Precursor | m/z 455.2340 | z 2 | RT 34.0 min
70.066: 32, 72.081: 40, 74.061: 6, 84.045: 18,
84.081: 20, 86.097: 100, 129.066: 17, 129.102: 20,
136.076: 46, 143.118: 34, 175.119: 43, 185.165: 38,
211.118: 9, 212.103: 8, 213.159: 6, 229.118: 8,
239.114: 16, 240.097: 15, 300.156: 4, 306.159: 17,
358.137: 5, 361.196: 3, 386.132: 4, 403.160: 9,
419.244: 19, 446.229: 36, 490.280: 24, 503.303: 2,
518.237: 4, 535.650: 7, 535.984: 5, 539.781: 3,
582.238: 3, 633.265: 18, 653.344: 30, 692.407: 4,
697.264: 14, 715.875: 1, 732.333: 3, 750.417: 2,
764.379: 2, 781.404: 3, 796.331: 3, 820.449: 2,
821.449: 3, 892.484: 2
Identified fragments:
86.097,immonium L/I
136.076,immonium Y
175.119,y1
446.229,precursor-H2O++
653.344,y5
490.280,y4
419.244,y3
84.045,immonium Q-NH3
306.159,y2
239.114,b2-H2O
240.097,b2-NH3
403.160,b3-NH3
781.404,y6
764.379,y6-NH3
Assignment: QQYALMR
Est. probability: 0.99
Modifications: none
Mass error: -0.4 ppm
Explained intensity: 53%
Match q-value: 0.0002
Observed mass: 908.453 Da
Order not fixed by the main ion series: none

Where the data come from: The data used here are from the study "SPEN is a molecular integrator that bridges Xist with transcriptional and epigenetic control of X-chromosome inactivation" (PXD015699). The sample analysed here came from Mus musculus. Sample details: material: nuclear extract; extract: GFP-trap immunoprecipitate. Enzyme: trypsin. The spectra come from Q Exactive HF-X, and fragmentation was by HCD.